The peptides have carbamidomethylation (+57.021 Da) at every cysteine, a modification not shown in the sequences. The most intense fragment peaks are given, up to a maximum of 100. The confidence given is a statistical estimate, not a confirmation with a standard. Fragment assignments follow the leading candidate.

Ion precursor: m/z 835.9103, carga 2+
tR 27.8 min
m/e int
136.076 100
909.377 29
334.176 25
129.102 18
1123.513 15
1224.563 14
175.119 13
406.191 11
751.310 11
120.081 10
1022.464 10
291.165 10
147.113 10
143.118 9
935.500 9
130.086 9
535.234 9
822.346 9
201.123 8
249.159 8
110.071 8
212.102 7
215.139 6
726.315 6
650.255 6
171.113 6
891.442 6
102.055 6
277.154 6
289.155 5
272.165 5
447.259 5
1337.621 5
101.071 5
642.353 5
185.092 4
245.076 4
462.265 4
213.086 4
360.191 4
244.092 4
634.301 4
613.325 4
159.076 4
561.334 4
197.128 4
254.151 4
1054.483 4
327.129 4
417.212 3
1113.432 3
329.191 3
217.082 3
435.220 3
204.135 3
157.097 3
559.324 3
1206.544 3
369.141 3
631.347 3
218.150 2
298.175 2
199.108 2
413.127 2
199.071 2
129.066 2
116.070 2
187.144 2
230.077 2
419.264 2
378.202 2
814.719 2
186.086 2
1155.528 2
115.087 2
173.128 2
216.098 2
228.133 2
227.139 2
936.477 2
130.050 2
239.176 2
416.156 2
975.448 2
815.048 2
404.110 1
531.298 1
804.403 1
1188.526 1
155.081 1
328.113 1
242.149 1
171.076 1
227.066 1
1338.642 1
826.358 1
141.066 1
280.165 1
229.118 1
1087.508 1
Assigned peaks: 147.11 y1 +K, 204.14 y2 +G, 291.17 y3 +S, 406.19 y4 +D, 535.23 y5 +E, 650.26 y6 +D, 751.31 y7 +T, 822.35 y8 +A, 909.38 y9 +S, 1022.46 y10 +I, 1123.51 y11 +T, 1224.56 y12 +T, 171.11 b2 +GL, 334.18 b3 +Y, 447.26 b4 +L, 129.10 y1-H2O, 130.09 y1-NH3, 1206.54 y12-H2O, 631.35 b6-H2O, 143.12 a2, 419.26 a4, 141.07 int(SA-H2O), 159.08 int(SA), 173.13 int(IS-CO), 187.14 int(LT-CO), 197.13 int(LT-H2O), 199.07 int(TD-H2O), 201.12 int(IS), 215.14 int(LT), 217.08 int(TD), 227.07 int(DE-H2O), 245.08 int(DE), 249.16 int(LY-CO), 277.15 int(LY), 360.19 int(YLT-H2O), 378.20 int(YLT), 102.06 imm E, 136.08 imm Y
First choice: GLYLTTISATDEDSGK
Chance of being right: 0.99
Modified residues: none
Molecular formula: C71H115N17O29
Bonds covered: 14 of 15
Protein match: Protocadherin-9 (PCDH9, Q9HC56)
Position in protein: 485-500
Protein's organism: Homo sapiens
Stretches of unproven order: G1-L2

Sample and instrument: Species of origin: Homo sapiens. Conditions of this sample: run type: fraction series; material: post-mortem brain tissue; clinical group: dementia; fraction: ERLIC fraction 12. Peptides were produced with trypsin as the protease. Tandem mass spectra were obtained by HCD.